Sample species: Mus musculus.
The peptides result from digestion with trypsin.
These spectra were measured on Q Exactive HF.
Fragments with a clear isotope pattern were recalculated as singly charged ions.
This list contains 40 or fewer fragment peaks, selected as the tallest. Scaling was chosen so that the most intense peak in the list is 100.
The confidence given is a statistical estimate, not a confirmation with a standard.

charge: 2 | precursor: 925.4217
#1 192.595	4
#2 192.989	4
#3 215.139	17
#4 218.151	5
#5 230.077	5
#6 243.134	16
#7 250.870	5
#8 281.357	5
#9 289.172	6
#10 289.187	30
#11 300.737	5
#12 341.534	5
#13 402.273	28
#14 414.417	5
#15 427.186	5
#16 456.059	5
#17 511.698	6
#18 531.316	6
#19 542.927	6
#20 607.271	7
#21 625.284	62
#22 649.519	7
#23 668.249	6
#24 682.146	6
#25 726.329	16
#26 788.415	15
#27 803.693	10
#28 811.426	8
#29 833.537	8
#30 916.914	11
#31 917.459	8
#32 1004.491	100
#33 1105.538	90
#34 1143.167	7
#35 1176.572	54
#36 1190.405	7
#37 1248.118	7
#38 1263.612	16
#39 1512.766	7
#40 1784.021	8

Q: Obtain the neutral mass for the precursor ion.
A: 1848.829 Da, obtained as 2 × (m/z − 1.00728).

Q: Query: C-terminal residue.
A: Lysine (K)

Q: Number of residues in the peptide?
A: Peptide length = 18 residues.

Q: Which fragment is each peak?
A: 218.151 -> y2 +AK; 289.187 -> y3 +A; 402.273 -> y4 +I; 531.316 -> y5 +E; 788.415 -> y8 +ADA; 917.459 -> y9 +E; 1004.491 -> y10 +S; 1105.538 -> y11 +T; 1176.572 -> y12 +A; 1263.612 -> y13 +S; 243.134 -> b2 +LE; 215.139 -> a2; 916.914 -> p-NH3++; 230.077 -> int. DN

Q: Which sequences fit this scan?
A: LEDNDSATSEADAEIAAK (very high)

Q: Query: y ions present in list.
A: y2, y3, y4, y5, y8, y9, y10, y11, y12 and y13.

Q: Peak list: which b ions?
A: b2.

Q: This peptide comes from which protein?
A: Centrosomal protein of 41 kDa (Cep41, Q99NF3), residues 91 to 108.

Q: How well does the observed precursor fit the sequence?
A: m/z calculated: 925.4185. Resulting error: +3.4 ppm.